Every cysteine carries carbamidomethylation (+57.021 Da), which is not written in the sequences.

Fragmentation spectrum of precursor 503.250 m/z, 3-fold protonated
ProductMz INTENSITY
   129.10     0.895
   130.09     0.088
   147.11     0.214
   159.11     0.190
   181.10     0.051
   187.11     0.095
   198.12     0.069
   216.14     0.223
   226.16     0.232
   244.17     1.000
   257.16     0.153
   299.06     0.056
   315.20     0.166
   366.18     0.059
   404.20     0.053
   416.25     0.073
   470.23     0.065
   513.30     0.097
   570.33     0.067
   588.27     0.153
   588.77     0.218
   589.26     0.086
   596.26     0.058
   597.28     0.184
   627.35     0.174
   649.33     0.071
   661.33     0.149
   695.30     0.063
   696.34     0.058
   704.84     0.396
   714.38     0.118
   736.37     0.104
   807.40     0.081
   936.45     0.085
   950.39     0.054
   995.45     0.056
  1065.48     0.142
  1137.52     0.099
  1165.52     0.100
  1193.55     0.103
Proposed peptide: no reliable match

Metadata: Source organism: Homo sapiens. The sample: strain: HEK293; material: immunoprecipitated Myc-VASP gel band; genotype: overexpression of Myc-tagged human VASP; treatment: MG-132; dose: 10 µM; time: 1 h; extract: Myc immunoprecipitation. enzyme=trypsin. The instrument in this experiment was Q Exactive HF; ions were fragmented by HCD.